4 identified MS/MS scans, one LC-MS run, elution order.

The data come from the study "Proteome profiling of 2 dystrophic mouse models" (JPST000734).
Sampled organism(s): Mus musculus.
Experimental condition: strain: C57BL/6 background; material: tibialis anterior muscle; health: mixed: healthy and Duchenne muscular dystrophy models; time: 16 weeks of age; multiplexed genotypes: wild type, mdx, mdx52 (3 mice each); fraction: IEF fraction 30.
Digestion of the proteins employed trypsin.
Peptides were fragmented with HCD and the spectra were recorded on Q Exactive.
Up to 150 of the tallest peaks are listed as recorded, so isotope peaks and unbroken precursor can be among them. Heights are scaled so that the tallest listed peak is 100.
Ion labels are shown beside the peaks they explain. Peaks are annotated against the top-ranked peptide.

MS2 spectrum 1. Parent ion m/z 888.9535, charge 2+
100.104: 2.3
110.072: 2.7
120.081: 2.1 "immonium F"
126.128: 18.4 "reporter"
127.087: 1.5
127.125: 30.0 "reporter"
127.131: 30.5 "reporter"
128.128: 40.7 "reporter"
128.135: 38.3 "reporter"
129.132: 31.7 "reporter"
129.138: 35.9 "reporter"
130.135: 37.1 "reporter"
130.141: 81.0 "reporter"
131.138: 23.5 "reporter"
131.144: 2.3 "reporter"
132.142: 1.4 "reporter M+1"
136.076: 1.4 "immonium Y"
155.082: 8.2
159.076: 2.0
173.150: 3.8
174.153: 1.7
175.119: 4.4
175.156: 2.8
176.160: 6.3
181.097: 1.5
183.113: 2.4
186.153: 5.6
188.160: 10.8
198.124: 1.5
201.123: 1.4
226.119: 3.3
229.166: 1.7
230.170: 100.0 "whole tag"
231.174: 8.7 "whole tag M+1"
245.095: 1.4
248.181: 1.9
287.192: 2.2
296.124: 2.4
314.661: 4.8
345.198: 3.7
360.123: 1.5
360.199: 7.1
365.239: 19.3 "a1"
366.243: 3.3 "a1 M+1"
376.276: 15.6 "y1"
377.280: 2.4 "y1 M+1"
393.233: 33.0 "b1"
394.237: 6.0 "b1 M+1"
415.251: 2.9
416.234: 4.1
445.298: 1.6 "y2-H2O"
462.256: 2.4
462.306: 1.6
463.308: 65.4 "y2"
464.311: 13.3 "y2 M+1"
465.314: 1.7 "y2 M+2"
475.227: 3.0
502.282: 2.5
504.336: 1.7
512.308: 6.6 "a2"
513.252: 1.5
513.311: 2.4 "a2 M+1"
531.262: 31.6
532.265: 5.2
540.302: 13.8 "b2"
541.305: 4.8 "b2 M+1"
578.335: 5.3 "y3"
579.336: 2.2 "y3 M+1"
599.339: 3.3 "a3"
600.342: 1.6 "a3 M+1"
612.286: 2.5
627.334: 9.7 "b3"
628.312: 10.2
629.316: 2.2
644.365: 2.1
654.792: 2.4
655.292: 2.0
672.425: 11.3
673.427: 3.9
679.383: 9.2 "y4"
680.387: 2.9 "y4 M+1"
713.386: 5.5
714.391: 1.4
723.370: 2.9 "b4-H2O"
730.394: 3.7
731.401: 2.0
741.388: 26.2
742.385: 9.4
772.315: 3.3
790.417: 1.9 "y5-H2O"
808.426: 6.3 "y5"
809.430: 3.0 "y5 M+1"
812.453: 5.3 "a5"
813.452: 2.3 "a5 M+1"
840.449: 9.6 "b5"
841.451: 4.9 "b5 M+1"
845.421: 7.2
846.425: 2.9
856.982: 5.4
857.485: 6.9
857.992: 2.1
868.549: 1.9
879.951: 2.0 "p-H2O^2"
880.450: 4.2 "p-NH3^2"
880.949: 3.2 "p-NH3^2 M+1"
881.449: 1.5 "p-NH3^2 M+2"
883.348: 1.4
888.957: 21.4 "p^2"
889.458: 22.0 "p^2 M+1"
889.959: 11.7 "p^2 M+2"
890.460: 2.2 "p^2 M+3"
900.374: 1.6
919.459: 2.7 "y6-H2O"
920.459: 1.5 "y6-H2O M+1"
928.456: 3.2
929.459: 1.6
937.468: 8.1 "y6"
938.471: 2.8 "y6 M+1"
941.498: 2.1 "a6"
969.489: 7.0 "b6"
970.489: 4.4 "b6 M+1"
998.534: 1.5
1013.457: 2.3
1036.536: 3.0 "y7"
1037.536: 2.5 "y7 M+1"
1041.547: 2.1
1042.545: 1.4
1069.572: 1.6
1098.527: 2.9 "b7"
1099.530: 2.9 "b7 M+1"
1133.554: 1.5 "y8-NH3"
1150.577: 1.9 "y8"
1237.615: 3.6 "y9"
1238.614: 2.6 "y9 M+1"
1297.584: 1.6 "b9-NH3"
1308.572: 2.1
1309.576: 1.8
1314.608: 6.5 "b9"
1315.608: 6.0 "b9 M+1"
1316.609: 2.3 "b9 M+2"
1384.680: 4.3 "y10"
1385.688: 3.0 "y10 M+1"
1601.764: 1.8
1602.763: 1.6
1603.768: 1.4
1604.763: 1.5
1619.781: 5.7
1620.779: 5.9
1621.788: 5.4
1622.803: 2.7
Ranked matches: {"(+229.16)-YFSNVEETDSK(+229.16)": "very high"}
Precursor mass error: -3.3 ppm; Observed mass: 1775.892 Da

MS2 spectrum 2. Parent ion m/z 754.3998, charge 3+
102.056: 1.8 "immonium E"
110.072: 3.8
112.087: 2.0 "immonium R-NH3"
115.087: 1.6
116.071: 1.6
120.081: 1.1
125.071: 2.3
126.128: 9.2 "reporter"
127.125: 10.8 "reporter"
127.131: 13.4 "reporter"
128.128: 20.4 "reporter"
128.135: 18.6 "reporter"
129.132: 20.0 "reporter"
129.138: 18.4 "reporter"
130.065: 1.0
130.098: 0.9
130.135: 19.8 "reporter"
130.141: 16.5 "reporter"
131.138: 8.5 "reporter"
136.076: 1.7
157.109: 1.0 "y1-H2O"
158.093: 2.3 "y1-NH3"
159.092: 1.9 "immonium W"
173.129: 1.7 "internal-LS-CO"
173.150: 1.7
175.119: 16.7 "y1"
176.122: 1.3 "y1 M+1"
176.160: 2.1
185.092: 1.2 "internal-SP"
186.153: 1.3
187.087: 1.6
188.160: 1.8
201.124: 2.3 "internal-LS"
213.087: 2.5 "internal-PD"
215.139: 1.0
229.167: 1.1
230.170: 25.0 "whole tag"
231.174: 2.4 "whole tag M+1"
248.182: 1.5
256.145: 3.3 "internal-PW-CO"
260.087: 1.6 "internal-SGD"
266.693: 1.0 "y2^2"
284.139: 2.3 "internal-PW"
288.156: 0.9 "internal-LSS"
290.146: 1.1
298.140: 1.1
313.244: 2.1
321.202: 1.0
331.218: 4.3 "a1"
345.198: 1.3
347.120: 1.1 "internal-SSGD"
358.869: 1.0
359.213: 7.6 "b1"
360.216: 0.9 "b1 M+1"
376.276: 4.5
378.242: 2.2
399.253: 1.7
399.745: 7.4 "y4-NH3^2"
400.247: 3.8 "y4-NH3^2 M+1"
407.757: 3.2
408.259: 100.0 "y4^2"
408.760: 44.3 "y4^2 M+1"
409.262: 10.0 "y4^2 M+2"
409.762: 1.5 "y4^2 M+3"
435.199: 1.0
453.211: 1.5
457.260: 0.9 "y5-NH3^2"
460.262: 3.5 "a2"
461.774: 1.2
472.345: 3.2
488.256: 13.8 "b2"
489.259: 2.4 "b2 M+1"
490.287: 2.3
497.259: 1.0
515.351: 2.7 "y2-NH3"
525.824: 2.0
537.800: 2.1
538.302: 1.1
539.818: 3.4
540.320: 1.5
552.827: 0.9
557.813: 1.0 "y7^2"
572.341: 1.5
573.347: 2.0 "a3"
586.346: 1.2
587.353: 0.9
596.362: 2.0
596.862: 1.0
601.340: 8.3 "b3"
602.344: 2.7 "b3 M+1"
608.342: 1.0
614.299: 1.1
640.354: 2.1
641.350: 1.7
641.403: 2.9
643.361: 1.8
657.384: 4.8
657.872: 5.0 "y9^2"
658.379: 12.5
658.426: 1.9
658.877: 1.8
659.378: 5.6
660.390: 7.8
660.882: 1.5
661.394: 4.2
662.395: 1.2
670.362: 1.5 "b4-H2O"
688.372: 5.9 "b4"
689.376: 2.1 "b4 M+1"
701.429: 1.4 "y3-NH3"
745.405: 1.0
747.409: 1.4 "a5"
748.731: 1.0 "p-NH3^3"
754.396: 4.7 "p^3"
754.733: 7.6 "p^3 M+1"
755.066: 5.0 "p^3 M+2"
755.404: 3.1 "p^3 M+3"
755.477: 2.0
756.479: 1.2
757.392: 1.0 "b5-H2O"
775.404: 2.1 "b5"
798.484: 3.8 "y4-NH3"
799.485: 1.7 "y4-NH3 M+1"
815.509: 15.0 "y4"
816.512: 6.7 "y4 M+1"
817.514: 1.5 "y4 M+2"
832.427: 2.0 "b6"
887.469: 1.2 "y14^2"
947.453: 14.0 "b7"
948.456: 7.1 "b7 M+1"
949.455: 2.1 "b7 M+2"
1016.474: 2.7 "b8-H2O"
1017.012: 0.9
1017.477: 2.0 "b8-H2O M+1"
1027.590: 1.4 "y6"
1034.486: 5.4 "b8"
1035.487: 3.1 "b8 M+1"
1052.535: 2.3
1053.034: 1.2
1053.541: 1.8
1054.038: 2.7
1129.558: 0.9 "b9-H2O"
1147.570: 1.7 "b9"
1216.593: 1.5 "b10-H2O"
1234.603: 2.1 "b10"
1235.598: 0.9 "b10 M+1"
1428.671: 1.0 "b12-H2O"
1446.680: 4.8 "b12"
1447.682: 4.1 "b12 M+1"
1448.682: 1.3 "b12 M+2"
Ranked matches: {"(+229.16)-EELSSGDSLSPDPWK(+229.16)R": "very high"}
Precursor mass error: +1.5 ppm; Observed mass: 2260.178 Da

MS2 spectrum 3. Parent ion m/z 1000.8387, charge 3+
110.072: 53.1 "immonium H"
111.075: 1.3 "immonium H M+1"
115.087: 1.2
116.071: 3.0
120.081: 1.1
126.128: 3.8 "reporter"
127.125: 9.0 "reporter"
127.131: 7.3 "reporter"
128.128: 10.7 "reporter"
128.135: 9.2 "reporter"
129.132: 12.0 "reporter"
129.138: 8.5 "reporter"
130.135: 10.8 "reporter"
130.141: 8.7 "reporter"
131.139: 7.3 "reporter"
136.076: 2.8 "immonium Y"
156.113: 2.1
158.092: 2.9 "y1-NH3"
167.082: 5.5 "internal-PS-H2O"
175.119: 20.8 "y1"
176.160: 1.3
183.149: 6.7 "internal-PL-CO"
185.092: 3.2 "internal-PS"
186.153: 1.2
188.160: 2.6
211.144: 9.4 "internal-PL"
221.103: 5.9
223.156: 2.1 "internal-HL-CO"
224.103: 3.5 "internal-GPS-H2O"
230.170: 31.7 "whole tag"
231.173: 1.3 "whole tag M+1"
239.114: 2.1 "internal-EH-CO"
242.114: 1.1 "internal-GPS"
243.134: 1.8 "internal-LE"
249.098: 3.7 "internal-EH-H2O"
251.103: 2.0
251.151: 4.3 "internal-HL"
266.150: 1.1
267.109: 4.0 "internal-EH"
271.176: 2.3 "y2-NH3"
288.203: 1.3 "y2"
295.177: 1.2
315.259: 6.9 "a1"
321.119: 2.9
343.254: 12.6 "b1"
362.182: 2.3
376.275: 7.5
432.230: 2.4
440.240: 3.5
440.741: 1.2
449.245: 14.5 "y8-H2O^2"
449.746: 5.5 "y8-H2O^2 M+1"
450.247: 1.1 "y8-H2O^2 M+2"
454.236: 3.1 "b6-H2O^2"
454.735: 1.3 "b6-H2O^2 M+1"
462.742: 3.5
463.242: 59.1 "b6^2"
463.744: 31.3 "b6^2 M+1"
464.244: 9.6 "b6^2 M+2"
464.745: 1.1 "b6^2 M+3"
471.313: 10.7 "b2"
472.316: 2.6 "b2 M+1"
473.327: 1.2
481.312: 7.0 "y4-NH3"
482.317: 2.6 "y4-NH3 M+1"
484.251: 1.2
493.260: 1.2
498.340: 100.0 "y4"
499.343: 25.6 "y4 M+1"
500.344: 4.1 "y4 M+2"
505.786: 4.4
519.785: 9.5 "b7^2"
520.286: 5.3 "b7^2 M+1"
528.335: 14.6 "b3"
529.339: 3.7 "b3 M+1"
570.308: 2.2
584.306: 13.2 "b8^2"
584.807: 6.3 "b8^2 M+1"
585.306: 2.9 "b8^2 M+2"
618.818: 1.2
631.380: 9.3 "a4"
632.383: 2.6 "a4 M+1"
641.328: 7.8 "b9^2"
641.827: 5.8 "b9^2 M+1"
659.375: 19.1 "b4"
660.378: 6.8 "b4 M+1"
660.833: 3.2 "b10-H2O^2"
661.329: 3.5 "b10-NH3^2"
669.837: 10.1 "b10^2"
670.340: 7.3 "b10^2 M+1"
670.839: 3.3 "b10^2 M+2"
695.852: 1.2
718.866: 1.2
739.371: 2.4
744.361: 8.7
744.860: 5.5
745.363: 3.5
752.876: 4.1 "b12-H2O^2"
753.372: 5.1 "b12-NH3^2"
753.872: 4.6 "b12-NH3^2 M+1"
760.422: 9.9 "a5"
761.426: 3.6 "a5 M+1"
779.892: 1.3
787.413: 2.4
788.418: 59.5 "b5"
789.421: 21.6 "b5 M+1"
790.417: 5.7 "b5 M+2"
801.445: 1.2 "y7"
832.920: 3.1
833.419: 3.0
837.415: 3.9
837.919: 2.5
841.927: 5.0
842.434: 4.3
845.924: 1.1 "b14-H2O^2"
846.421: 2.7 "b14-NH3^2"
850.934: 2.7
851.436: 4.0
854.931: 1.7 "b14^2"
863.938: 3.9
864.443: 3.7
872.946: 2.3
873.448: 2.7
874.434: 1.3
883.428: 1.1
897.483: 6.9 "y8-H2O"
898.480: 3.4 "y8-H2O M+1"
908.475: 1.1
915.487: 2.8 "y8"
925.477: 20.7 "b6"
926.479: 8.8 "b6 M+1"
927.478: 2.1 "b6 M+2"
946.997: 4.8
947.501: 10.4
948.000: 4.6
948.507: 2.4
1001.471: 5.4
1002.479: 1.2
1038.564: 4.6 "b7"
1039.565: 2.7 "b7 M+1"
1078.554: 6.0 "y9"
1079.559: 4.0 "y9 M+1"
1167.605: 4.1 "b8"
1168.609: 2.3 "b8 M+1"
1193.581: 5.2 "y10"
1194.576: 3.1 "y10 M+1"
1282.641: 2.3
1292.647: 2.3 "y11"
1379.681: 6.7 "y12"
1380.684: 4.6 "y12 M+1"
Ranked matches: {"(+229.16)-IQGMEHLENGPSVSVDYNTSDPLIR": "very high"}
Precursor mass error: +2.7 ppm; Observed mass: 2999.494 Da

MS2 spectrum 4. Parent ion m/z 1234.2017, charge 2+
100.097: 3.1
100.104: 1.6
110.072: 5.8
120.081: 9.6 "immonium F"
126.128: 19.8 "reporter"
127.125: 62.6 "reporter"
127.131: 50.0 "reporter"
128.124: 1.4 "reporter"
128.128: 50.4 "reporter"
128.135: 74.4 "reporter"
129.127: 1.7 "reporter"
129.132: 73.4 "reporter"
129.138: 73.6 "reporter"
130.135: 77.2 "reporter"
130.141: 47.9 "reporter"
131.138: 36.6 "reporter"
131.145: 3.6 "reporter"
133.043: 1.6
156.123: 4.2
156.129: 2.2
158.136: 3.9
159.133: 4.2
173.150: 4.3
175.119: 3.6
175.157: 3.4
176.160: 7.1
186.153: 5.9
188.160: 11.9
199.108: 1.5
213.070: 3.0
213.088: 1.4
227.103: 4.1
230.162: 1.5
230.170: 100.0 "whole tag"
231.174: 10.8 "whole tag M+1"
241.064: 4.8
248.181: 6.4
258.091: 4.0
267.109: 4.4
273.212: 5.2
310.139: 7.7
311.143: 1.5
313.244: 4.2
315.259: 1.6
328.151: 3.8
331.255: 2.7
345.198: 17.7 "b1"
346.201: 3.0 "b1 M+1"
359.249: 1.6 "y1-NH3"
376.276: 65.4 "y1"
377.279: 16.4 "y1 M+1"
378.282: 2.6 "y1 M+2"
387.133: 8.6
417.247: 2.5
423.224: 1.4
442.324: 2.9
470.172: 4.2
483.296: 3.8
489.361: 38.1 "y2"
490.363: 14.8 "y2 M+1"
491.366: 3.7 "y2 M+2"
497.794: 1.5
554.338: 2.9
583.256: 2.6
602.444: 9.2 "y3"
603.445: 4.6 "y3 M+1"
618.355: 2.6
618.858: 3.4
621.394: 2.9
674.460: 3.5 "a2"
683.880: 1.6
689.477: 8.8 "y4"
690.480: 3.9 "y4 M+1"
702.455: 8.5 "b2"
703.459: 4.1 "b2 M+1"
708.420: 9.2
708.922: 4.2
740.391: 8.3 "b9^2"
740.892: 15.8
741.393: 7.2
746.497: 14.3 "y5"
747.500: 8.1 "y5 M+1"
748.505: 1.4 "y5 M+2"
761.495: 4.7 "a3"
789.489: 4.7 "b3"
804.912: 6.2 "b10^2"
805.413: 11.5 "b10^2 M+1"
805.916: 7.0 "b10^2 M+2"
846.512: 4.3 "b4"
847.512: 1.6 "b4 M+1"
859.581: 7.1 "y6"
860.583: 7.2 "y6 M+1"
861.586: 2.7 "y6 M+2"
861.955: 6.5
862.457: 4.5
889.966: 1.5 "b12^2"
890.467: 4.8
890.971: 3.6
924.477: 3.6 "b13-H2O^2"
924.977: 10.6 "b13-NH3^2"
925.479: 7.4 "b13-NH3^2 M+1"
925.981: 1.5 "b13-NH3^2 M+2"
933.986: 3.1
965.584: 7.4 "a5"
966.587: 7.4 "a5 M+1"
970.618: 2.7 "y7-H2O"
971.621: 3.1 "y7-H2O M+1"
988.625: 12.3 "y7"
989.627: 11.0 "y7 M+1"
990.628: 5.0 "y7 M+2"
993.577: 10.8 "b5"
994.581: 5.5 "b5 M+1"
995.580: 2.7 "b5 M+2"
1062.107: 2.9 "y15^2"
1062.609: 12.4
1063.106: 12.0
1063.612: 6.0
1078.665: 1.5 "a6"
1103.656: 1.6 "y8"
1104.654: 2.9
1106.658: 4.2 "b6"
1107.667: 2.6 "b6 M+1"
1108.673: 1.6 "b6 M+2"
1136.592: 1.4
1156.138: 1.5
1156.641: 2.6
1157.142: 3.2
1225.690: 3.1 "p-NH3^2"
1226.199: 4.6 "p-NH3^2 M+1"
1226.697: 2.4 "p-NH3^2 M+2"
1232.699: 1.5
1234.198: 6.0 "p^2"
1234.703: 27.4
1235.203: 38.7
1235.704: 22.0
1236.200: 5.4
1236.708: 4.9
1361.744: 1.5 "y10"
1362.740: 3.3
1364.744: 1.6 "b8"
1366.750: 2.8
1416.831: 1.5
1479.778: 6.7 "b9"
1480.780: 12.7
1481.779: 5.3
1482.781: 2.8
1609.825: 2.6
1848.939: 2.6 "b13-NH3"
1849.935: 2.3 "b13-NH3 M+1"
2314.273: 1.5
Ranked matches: {"(+229.16)-DK(+229.16)SGFIEEDELGSILK(+229.16)": "very high"}
Precursor mass error: +2.5 ppm; Observed mass: 2466.389 Da